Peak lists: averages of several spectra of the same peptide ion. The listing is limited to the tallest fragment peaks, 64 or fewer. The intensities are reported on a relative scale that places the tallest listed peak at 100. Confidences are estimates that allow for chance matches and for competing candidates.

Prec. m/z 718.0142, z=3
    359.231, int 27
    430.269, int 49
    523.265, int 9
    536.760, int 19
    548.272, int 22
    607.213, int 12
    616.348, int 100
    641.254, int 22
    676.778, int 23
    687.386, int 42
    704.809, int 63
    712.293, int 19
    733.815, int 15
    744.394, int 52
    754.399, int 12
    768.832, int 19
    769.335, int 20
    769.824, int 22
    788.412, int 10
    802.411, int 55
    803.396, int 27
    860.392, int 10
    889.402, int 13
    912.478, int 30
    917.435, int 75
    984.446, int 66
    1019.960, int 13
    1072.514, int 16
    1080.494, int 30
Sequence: LAPEHPVPAC[+57.0215]YDDAWAALR
Reliability: 99%
Modifications: carbamidomethylation on C10; Theoretical neutral mass: 2151.0208 Da; Share of listed intensity explained: 82%; Backbone bonds with an ion: 12 of 18; Residues the ladder does not order: P3-H5, P6-V7, P8-A9, A17-R19
Peak annotations:
359.231  y3
430.269  y4
536.760  b10++
548.272  b5
607.213  internal PAC[+57.0215]YD
616.348  y5
687.386  y6
704.809  y12++
744.394  b7
768.832  b14++
769.335  b14++ M+1
769.824  b14++ M+2
802.411  y7
912.478  b9
917.435  y8
984.446  y17++
1019.960  y18++
1072.514  b10
1080.494  y9

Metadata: Biological source: Zea mays. Ions fragmented via CID.